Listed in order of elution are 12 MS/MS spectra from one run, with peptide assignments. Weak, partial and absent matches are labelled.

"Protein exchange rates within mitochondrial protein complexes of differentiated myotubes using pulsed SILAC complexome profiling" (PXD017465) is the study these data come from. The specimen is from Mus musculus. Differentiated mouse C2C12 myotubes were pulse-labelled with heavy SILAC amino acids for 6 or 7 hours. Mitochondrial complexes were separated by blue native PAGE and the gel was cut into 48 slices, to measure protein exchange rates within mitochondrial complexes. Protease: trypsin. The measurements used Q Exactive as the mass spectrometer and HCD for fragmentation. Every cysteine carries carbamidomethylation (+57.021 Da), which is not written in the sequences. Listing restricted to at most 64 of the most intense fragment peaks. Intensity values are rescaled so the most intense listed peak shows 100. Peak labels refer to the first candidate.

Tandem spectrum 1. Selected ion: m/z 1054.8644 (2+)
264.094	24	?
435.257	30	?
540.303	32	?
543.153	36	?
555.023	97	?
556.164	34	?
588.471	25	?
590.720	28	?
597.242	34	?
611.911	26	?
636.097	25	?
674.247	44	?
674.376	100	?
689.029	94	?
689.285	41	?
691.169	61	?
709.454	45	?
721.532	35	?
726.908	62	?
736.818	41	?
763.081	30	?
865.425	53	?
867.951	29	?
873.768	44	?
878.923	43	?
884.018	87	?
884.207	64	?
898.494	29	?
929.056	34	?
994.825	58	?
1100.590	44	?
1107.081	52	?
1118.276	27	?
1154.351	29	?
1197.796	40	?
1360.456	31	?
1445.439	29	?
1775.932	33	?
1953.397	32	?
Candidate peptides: no peptide assigned

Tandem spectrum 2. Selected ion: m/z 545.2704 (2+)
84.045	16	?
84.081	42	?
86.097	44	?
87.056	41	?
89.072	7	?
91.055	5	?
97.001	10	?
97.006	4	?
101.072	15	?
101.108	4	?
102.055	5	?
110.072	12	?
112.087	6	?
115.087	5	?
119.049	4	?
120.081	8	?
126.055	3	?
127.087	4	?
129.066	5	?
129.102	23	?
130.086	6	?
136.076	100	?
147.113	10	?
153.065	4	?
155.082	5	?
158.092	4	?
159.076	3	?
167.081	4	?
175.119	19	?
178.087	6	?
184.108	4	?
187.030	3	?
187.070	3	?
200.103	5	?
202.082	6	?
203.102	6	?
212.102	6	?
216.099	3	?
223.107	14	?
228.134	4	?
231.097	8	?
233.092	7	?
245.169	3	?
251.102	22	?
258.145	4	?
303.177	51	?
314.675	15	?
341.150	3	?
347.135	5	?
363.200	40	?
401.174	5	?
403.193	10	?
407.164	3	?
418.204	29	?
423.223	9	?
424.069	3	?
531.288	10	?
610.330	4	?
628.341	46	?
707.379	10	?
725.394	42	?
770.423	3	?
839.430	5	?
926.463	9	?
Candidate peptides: unidentified

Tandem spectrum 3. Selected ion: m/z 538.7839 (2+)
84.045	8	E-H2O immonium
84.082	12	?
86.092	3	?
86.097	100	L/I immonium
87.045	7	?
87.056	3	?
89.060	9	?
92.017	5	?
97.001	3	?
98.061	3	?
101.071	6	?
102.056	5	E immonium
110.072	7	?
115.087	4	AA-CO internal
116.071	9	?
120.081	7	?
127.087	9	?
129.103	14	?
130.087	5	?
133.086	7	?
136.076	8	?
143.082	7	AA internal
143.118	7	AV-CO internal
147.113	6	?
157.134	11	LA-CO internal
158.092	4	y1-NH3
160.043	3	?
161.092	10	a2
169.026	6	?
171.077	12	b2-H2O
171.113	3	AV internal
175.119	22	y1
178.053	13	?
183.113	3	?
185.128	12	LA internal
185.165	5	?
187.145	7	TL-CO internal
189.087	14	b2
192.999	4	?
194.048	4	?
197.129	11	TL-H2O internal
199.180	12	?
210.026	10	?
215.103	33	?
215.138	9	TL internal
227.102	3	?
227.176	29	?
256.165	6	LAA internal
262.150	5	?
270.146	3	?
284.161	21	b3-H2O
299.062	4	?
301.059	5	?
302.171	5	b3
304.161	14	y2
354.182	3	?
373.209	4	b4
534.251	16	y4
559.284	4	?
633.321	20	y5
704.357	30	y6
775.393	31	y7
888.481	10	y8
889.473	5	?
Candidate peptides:
  STLAAVTEER (very high, 99%)
Source protein: Golgb1 protein (Golgb1, B2RWW2)

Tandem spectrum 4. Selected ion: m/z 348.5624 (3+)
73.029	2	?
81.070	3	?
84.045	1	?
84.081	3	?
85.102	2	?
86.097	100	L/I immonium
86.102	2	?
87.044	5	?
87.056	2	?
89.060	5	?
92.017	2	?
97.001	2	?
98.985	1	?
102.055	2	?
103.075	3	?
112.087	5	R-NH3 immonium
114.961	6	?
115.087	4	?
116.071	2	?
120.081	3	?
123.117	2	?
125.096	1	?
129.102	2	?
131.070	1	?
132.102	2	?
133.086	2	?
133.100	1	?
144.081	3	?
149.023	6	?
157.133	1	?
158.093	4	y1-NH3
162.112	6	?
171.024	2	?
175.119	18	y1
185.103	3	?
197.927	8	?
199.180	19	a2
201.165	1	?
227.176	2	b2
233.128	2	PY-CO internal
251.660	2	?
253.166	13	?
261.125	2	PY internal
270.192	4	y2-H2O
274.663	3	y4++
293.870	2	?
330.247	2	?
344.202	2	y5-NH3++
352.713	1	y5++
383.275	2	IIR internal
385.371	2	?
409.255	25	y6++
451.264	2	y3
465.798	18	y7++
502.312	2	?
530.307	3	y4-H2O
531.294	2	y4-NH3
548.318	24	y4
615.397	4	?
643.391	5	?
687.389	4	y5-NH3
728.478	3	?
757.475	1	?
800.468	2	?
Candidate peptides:
  LIIRPYLR (very high, 99%)
Source protein: DnaJ homolog subfamily C member 11 (Dnajc11, Q5U458)

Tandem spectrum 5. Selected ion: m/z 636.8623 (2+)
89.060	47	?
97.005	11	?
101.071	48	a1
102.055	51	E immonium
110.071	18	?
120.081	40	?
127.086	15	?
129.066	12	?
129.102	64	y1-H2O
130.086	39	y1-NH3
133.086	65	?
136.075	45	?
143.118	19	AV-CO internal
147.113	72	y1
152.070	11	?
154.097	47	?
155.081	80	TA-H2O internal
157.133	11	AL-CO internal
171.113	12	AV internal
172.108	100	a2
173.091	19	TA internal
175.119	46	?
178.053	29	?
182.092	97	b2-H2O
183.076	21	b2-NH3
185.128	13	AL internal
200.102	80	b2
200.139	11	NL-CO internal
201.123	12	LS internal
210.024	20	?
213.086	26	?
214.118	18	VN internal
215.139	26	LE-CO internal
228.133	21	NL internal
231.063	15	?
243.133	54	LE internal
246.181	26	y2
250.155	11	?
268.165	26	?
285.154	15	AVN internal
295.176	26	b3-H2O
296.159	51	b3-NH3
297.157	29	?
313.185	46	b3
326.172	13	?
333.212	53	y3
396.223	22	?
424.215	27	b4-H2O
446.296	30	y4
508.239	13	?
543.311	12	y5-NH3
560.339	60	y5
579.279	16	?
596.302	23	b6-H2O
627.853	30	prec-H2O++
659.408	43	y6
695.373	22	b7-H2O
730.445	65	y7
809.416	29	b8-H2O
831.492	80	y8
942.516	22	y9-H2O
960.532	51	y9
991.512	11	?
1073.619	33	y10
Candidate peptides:
  QALETAVNLSVK (very high, 99%)
Source protein: Telomerase protein component 1 (Tep1, P97499)

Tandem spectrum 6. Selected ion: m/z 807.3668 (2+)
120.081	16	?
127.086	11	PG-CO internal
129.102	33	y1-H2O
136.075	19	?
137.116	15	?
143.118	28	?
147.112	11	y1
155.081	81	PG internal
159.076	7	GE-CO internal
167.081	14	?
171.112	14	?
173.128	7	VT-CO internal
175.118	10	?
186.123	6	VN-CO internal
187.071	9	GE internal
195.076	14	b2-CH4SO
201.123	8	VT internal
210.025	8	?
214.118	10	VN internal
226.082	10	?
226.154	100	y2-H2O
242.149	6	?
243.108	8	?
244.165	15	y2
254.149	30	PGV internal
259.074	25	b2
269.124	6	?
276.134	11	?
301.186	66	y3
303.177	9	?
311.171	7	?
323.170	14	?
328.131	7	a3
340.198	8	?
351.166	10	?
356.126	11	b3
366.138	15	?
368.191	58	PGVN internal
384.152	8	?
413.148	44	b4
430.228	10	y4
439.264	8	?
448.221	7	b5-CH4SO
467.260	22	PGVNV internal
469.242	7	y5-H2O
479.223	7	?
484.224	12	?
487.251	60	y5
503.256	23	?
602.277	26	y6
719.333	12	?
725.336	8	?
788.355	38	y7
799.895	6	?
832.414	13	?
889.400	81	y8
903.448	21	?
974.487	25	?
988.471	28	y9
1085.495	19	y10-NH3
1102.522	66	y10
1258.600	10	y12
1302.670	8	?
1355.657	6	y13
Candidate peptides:
  (pyro)-QM(ox)PGVNVTWDGEGPK (very high, 99%)
Source protein: Pyruvate dehydrogenase protein X component, mitochondrial (Pdhx, Q8BKZ9)

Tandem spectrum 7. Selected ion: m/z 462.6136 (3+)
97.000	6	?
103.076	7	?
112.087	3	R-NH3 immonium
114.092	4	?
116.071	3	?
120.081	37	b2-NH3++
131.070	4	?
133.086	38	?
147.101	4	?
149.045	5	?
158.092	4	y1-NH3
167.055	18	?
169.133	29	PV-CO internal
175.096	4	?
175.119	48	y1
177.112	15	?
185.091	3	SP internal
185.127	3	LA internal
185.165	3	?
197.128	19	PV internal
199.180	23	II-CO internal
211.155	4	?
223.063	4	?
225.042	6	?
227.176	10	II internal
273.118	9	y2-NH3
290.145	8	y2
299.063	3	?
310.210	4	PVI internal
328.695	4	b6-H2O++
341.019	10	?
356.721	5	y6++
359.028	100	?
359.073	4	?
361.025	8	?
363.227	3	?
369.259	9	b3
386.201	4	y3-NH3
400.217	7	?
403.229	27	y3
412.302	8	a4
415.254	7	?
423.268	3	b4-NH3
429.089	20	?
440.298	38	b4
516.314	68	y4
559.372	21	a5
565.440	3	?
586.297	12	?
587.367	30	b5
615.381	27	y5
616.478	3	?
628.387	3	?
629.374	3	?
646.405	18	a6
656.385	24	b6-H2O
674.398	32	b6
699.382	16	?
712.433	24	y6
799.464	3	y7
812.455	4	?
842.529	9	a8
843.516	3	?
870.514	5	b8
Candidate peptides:
  RVLAFSPVIIDR (very high, 99%)
Source protein: Caspase recruitment domain-containing protein 19 (Card19, Q9D1I2)

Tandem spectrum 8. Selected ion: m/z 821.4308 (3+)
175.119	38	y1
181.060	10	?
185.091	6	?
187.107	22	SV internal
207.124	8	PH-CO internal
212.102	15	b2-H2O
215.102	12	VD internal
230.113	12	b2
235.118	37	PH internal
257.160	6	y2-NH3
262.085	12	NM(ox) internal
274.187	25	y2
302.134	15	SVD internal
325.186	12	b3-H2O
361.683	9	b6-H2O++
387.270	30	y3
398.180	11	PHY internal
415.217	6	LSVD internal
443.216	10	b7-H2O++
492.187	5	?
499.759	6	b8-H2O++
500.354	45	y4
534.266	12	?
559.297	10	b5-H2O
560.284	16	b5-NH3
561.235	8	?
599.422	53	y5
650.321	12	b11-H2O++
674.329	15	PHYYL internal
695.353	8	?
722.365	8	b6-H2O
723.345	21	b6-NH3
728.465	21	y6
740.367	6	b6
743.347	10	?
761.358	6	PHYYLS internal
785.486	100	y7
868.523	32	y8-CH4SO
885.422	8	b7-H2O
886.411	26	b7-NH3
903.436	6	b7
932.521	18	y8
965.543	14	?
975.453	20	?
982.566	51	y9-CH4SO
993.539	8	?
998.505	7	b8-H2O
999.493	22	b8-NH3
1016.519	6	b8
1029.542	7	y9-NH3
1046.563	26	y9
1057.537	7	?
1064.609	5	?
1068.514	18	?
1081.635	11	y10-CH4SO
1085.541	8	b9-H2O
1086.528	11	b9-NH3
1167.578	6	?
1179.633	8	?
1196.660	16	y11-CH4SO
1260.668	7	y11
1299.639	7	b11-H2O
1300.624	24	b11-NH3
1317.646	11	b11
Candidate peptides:
  QTIPHYYLSVDVNM(ox)GEVLLVR (very high, 99%)
Source protein: Dihydrolipoyllysine-residue acetyltransferase component of pyruvate dehydrogenase complex, mitochondrial (Dlat, Q8BMF4)

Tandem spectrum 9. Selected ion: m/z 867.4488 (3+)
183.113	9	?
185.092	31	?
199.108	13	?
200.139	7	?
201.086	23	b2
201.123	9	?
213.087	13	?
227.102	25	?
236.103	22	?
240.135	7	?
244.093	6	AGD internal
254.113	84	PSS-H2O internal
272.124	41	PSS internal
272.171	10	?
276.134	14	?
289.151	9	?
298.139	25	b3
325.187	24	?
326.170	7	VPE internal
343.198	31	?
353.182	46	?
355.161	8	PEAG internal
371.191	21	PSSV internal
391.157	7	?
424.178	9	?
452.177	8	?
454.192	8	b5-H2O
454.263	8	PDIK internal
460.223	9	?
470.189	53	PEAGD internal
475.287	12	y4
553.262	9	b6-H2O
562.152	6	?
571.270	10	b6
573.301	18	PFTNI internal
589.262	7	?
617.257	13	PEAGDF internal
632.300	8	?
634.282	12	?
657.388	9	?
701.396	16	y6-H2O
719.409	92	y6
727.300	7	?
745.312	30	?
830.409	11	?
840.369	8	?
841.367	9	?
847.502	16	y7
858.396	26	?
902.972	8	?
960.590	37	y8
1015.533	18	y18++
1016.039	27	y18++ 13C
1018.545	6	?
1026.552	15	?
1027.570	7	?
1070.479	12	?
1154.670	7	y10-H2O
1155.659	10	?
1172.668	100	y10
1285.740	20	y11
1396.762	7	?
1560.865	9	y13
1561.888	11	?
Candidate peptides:
  AEPSSVPEAGDFQLPDIKPFTNIK (high, 90%)
Source protein: Protein mono-ADP-ribosyltransferase PARP4 (Parp4, E9PYK3)

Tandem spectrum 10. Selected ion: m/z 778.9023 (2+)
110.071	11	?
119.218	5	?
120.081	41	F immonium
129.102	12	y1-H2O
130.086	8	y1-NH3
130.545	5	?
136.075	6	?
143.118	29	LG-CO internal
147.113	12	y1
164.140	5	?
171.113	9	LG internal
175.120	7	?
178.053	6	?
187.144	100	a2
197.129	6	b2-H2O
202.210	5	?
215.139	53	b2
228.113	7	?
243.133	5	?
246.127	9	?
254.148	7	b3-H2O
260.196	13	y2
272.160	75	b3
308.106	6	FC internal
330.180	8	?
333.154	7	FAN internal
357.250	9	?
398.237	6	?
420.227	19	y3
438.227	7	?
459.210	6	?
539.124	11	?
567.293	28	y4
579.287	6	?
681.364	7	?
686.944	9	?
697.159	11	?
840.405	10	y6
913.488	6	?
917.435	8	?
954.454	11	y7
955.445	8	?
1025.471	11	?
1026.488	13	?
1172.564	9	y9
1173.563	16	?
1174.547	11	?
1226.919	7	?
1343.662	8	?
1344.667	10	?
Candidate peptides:
  TLGIFANCIFCLK (very high, 99%)
Source protein: Protein mono-ADP-ribosyltransferase PARP4 (Parp4, E9PYK3)

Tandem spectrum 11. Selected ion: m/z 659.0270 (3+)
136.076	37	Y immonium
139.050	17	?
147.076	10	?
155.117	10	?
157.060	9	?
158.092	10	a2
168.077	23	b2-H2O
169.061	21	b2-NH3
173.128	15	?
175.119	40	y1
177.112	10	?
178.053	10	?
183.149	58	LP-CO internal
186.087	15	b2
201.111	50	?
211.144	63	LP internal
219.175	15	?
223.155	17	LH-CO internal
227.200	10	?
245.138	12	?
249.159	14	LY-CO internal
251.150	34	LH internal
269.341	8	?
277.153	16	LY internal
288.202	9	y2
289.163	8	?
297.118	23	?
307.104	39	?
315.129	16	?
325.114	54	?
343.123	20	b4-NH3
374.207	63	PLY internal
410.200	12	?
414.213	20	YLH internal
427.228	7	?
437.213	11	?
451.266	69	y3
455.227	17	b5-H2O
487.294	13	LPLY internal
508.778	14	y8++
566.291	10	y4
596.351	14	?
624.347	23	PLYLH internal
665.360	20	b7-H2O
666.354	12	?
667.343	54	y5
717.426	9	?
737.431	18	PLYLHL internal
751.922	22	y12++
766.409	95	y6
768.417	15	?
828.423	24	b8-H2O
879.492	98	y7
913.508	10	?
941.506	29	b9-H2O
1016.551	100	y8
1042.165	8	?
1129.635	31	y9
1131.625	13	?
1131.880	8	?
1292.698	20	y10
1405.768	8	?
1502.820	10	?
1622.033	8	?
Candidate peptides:
  QGSSLPLYLHLVTDYLR (very high, 99%)
Source protein: Telomerase protein component 1 (Tep1, P97499)

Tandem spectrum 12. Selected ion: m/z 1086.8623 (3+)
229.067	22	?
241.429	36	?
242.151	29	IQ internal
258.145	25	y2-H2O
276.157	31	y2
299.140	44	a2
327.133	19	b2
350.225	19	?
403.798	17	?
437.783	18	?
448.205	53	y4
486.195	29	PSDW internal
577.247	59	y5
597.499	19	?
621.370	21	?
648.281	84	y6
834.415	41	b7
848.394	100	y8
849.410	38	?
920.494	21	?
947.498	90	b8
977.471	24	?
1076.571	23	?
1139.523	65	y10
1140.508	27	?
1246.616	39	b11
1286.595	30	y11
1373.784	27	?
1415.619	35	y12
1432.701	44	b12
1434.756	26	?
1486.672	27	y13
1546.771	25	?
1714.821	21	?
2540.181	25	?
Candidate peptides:
  YYSAIVHLPSDWIQVAEFYQSLAEGDEK (very high, 99%)
Source protein: Telomerase protein component 1 (Tep1, P97499)